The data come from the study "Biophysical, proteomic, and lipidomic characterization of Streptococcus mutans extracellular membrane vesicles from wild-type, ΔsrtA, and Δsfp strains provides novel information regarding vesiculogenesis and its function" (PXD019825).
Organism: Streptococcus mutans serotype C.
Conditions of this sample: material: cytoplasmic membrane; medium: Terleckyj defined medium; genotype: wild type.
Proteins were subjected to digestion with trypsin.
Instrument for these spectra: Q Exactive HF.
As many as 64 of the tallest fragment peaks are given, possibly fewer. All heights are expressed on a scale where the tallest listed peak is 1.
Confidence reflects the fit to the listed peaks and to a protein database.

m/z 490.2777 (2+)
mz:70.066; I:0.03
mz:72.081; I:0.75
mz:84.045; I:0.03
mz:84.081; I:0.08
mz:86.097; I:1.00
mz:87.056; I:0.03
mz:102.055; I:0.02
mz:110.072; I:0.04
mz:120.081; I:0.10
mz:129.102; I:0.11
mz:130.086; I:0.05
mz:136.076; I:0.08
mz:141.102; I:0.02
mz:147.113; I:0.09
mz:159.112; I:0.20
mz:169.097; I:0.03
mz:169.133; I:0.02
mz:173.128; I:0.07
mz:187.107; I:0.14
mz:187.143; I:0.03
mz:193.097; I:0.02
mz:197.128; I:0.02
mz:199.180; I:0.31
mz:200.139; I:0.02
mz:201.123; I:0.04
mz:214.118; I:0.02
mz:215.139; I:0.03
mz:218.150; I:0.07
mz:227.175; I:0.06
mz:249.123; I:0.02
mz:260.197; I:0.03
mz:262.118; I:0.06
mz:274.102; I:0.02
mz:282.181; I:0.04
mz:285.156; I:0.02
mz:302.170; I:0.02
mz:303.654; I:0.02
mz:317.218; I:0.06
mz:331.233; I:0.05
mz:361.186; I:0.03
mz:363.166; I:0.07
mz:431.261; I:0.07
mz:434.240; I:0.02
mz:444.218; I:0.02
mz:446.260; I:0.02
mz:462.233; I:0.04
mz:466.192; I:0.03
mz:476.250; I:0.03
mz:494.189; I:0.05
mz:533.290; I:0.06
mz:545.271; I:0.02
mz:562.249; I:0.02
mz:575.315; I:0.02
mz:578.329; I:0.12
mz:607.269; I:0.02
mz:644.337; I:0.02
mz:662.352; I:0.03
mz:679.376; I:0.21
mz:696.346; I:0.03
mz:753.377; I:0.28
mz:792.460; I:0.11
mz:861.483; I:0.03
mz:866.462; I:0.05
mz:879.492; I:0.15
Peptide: LLGYSDALK 99%
Modifications: none
Calculated mass: 978.5386 Da
Error: +2.3 ppm
Matched intensity: 43%
Bond coverage: 7 of 8
Source protein: Biofilm regulatory protein A (brpA, Q8DVR0)
Protein positions: 270-278
Ion assignments:
mz:70.066; I:0.03; assignment:n/a
mz:72.081; I:0.75; assignment:n/a
mz:84.045; I:0.03; assignment:n/a
mz:84.081; I:0.08; assignment:imm K-NH3
mz:86.097; I:1.00; assignment:imm L/I
mz:87.056; I:0.03; assignment:n/a
mz:102.055; I:0.02; assignment:n/a
mz:110.072; I:0.04; assignment:n/a
mz:120.081; I:0.10; assignment:n/a
mz:129.102; I:0.11; assignment:y1-H2O
mz:130.086; I:0.05; assignment:y1-NH3
mz:136.076; I:0.08; assignment:imm Y
mz:141.102; I:0.02; assignment:n/a
mz:147.113; I:0.09; assignment:y1
mz:159.112; I:0.20; assignment:n/a
mz:169.097; I:0.03; assignment:n/a
mz:169.133; I:0.02; assignment:n/a
mz:173.128; I:0.07; assignment:n/a
mz:187.107; I:0.14; assignment:n/a
mz:187.143; I:0.03; assignment:n/a
mz:193.097; I:0.02; assignment:n/a
mz:197.128; I:0.02; assignment:n/a
mz:199.180; I:0.31; assignment:a2
mz:200.139; I:0.02; assignment:n/a
mz:201.123; I:0.04; assignment:n/a
mz:214.118; I:0.02; assignment:n/a
mz:215.139; I:0.03; assignment:n/a
mz:218.150; I:0.07; assignment:n/a
mz:227.175; I:0.06; assignment:b2
mz:249.123; I:0.02; assignment:n/a
mz:260.197; I:0.03; assignment:y2
mz:262.118; I:0.06; assignment:n/a
mz:274.102; I:0.02; assignment:internal SDA
mz:282.181; I:0.04; assignment:n/a
mz:285.156; I:0.02; assignment:n/a
mz:302.170; I:0.02; assignment:n/a
mz:303.654; I:0.02; assignment:n/a
mz:317.218; I:0.06; assignment:n/a
mz:331.233; I:0.05; assignment:y3
mz:361.186; I:0.03; assignment:n/a
mz:363.166; I:0.07; assignment:n/a
mz:431.261; I:0.07; assignment:n/a
mz:434.240; I:0.02; assignment:n/a
mz:444.218; I:0.02; assignment:n/a
mz:446.260; I:0.02; assignment:y4
mz:462.233; I:0.04; assignment:n/a
mz:466.192; I:0.03; assignment:n/a
mz:476.250; I:0.03; assignment:n/a
mz:494.189; I:0.05; assignment:n/a
mz:533.290; I:0.06; assignment:y5
mz:545.271; I:0.02; assignment:n/a
mz:562.249; I:0.02; assignment:n/a
mz:575.315; I:0.02; assignment:n/a
mz:578.329; I:0.12; assignment:n/a
mz:607.269; I:0.02; assignment:n/a
mz:644.337; I:0.02; assignment:n/a
mz:662.352; I:0.03; assignment:n/a
mz:679.376; I:0.21; assignment:n/a
mz:696.346; I:0.03; assignment:n/a
mz:753.377; I:0.28; assignment:y7
mz:792.460; I:0.11; assignment:n/a
mz:861.483; I:0.03; assignment:n/a
mz:866.462; I:0.05; assignment:y8
mz:879.492; I:0.15; assignment:n/a